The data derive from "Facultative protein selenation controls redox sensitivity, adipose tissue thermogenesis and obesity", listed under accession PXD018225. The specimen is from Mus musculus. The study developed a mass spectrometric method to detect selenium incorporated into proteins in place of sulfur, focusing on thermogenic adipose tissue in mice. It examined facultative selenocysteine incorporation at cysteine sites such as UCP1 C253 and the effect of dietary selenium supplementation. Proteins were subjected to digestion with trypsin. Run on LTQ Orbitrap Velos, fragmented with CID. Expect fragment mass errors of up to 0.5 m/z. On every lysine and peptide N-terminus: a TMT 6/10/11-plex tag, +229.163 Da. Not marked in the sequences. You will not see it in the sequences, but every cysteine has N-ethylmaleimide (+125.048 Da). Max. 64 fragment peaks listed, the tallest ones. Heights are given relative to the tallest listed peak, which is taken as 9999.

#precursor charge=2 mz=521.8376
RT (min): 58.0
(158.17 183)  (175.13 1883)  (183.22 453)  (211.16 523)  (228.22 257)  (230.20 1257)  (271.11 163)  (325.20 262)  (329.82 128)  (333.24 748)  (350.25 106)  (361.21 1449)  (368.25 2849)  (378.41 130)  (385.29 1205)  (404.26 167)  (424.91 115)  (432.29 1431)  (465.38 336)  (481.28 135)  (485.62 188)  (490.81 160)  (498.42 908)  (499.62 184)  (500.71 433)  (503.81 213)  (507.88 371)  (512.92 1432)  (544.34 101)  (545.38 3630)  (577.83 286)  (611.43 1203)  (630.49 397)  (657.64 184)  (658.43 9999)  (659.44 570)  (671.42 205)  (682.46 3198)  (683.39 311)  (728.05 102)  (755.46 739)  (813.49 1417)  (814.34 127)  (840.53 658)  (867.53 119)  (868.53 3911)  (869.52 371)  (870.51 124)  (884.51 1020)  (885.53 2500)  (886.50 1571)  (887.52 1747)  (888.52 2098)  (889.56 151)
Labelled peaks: 175.13 is y1 +R, 385.29 is y3 +PL, 498.42 is y4 +L, 611.43 is y5 +L, 682.46 is y6 +A, 361.21 is b1 +M, 432.29 is b2 +A, 545.38 is b3 +L, 658.43 is b4 +L, 755.46 is b5 +P, 868.53 is b6 +L, 368.25 is y3-NH3, 333.24 is a1, 630.49 is a4, 840.53 is a6, 512.92 is p-H2O 2+, 659.44 is b4 iso1, 683.39 is y6 iso1, 869.52 is b6 iso1
Suggested sequence: MALLPLR - 99%
PTMs: only the fixed ones | Error: +3.3 ppm | Explained intensity: 68% | Bond coverage: 6 of 6 | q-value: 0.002 | From protein: Actin-related protein 2/3 complex subunit 3 (Arpc3, Q9JM76) | Taxon: Mus musculus | Termini: one end was not made by the enzyme | Residues the ladder does not order: none